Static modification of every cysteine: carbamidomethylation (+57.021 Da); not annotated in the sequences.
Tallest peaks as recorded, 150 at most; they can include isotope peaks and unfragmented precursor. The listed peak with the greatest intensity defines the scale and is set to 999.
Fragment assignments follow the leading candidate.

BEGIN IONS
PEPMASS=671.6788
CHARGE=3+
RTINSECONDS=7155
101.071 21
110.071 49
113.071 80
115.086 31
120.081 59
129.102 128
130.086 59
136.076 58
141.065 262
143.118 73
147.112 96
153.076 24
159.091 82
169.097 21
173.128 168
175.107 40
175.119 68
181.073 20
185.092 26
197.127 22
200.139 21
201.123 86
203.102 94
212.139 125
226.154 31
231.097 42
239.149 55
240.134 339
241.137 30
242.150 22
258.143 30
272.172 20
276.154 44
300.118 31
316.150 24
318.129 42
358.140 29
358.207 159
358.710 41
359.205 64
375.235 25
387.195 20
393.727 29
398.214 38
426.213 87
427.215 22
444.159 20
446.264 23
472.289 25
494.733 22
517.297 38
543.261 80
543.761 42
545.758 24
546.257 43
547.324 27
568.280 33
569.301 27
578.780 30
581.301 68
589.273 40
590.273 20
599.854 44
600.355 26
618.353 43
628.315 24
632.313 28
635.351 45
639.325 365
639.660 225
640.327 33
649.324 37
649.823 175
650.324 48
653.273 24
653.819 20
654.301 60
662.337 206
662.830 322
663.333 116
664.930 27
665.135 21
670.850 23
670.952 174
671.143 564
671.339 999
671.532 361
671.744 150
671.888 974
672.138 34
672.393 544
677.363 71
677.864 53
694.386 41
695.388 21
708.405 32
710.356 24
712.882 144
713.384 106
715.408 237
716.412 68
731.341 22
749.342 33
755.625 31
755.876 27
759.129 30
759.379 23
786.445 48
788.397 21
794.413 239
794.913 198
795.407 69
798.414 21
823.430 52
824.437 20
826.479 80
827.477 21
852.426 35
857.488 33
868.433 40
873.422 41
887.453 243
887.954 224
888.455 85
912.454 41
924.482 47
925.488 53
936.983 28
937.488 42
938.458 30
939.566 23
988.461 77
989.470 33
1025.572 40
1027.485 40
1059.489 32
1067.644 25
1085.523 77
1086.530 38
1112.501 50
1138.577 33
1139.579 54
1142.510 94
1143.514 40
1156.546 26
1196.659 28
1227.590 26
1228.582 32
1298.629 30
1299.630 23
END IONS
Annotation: 113.071 a1, 129.102 y1-H2O, 130.086 y1-NH3, 136.076 imm Y, 141.065 b1, 147.112 y1, 159.091 imm W, 169.097 int(PA), 212.139 a2, 240.134 b2, 241.137 b2 isotope, 358.207 y7++, 358.710 y7++ isotope, 393.727 y8++, 398.214 a3, 426.213 b3, 427.215 b3 isotope, 494.733 b8++, 543.261 b9++, 543.761 b9++ isotope, 547.324 y5, 569.301 int(PATGNK), 578.780 b10++, 589.273 b4, 590.273 b4 isotope, 618.353 y6, 677.363 y14++, 677.864 y14++ isotope, 712.882 y15++, 713.384 y15++ isotope, 715.408 y7, 716.412 y7 isotope, 786.445 y8, 794.413 y16++, 794.913 y16++ isotope, 857.488 y9, 887.453 y17++, 887.954 y17++ isotope, 888.455 y17++ 2nd isotope, 936.983 y18++, 937.488 y18++ isotope, 988.461 b8, 989.470 b8 isotope, 1025.572 y11, 1085.523 b9, 1086.530 b9 isotope, 1156.546 b10, 1227.590 b11, 1228.582 b11 isotope, 1298.629 b12, 1299.630 b12 isotope
Likeliest peptide: (carb)-PVWYAGRDPAAAPATGNKK [near certain, 99%]
Mods: carbamylation on the N-terminus | Precursor mass error: -4.1 ppm | Taxon: Homo sapiens | Observed mass: 2012.015 Da

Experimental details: The sample was sourced from Homo sapiens. Sample conditions: material: cell line; strain: 59M. The sample was digested using trypsin. Fragmentation technique: HCD.